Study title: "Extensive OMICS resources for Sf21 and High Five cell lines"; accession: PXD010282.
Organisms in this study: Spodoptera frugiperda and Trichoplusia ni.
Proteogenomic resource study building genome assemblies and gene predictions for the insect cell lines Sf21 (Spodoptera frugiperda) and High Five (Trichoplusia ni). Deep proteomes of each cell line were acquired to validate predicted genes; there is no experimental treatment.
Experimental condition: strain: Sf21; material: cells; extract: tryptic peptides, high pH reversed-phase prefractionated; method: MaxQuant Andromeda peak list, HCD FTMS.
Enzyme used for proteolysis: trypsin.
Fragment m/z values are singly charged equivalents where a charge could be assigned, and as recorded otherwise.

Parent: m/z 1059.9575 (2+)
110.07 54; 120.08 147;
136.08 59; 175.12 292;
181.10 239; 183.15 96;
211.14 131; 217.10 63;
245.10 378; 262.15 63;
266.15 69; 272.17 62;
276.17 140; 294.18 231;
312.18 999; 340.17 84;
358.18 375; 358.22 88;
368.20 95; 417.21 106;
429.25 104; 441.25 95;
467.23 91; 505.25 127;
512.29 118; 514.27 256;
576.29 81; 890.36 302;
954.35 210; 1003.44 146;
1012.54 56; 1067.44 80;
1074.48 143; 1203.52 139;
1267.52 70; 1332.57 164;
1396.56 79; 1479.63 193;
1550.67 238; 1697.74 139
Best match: M[Oxidation]PLFAFEEAIGYM[Oxidation]C[Carbamidomethyl]DHR (near certain, 99%)
Elemental formula: C93H135N23O28S3
Precursor mass error: -0.2 ppm
Cleavages seen: 10 of 16
Stretches of unproven order: M1-P2, E8-A9, G11-D15
Interpreted peaks: 312.18 y2 | 245.10 b2 | 358.18 b3 | 890.36 y7-CH4SO | 175.12 y1 | 181.10 b2-CH4SO | 1550.67 y13-CH4SO | 294.18 b3-CH4SO | 954.35 y7 | 1479.63 y12-CH4SO | 1332.57 y11-CH4SO | 120.08 imm(F) | 1003.44 y8-CH4SO | 1074.48 y9-CH4SO | 1203.52 y10-CH4SO | 1697.74 y14-CH4SO | 211.14 internal-PL | 505.25 b4 | 512.29 b5-CH4SO | 429.25 internal-PLFA | 183.15 internal-PL-CO | 441.25 b4-CH4SO | 358.22 internal-PLF | 340.17 b3-H2O | 576.29 b5 | 1067.44 y8 | 1396.56 y11 | 1267.52 y10 | 217.10 a2 | 136.08 imm(Y) | 110.07 imm(H)